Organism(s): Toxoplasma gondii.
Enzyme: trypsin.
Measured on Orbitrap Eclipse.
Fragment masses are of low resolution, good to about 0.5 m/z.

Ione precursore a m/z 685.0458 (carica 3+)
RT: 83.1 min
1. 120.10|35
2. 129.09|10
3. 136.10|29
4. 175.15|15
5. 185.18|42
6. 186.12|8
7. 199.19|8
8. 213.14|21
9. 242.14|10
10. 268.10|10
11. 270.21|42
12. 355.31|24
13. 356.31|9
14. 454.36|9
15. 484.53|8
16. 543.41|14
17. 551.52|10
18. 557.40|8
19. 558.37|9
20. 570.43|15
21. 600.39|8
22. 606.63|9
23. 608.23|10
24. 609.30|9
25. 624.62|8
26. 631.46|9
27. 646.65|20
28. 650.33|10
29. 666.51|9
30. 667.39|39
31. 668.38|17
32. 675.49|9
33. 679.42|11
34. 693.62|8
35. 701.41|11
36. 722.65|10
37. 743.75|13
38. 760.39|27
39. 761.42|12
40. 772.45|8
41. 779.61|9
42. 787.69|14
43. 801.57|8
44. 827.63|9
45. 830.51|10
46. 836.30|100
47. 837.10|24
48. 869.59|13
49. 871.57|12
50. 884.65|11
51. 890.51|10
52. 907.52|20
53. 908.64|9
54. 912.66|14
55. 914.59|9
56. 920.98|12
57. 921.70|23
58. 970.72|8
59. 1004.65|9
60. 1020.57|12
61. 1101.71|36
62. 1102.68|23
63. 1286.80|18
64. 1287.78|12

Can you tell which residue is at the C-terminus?
Arginine [R].

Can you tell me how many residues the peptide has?
It contains 19 residues.

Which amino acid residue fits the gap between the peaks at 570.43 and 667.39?
The interval measures 96.96 and matches proline (P), residue mass 97.05.

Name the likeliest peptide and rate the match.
{"LVGLPSTVGQPSHLPFFTR": 0.99}

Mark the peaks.
y1 at 175.15 | y4 at 570.43 | y5 at 667.39 | y8 at 1004.65 | y9 at 1101.71 | y9^2 at 551.52 | y11 at 1286.80 | y12^2 at 693.62 | y14^2 at 787.69 | y15^2 at 836.30 | y17^2 at 920.98 | y18^2 at 970.72 | b2 at 213.14 | b3 at 270.21 | a2 at 185.18 | a3 at 242.14 | a4 at 355.31 | y5-NH3 or b7-H2O at 650.33 | prec-H2O^3 at 679.42 | F immonium at 120.10 | y9 iso1 at 1102.68 | y11 iso1 at 1287.78

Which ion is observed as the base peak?
The peak at m/z 836.30 is assigned to y15^2, which represents the last 15 residues (PSTVGQPSHLPFFTR), charge 2+.

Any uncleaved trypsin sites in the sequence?
Zero.